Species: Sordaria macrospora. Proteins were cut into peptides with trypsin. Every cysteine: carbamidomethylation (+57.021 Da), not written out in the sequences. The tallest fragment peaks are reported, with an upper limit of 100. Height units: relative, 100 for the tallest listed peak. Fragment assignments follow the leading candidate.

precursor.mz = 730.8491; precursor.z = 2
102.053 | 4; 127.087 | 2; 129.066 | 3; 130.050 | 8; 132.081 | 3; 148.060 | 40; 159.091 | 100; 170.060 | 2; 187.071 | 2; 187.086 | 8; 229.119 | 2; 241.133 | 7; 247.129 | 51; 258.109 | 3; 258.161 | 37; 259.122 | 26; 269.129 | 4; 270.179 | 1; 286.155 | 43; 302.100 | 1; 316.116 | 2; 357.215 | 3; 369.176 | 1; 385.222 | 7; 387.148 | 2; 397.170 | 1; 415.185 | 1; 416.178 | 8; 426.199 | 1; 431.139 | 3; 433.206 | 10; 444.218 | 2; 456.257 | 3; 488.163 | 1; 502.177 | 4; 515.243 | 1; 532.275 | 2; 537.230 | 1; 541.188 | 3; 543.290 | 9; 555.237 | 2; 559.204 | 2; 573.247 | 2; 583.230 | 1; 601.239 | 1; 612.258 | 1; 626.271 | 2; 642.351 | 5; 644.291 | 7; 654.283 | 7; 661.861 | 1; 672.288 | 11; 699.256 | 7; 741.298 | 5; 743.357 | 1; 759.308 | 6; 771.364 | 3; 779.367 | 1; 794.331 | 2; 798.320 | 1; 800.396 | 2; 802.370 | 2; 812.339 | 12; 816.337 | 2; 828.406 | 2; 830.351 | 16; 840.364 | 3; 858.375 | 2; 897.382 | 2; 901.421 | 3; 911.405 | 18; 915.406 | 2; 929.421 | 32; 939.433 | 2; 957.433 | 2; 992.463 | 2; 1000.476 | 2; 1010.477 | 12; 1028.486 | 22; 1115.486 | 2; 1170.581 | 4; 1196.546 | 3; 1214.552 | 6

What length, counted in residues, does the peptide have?
The peptide has 14 residues.

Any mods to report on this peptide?
None.

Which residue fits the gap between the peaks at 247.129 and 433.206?
The observed gap, 186.077, agrees with the residue mass of tryptophan (W), 186.079.

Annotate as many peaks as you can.
y1 148.060; y2 247.129; y3 433.206; y4 532.275; b2 129.066; b3 258.109; b4 387.148; b5 502.177; b6 559.204; b7 672.288; b8 759.308; b9 830.351; b10 929.421; b11 1028.486; b12 1214.552; y1-H2O 130.050; y2-H2O 229.119; b6-H2O 541.188; b8-H2O 741.298; b9-H2O 812.339; b10-H2O 911.405; b11-H2O 1010.477; b12-H2O 1196.546; a7 644.291; a10 901.421; internal GE 187.071; internal VW-CO 258.161; internal AVV 270.179; internal VW 286.155; internal EDG 302.100; internal GEE 316.116; internal SAVV 357.215; internal VVW 385.222; internal EDGL 415.185; internal GEED 431.139; internal AVVW 456.257; immonium W 159.091

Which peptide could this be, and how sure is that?
AGEEDGLSAVVWVE
Estimated confidence: 99%

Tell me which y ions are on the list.
y1, y2, y3 and y4.

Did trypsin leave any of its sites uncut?
The peptide contains none.

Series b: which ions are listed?
b2, b3, b4, b5, b6, b7, b8, b9, b10, b11 and b12.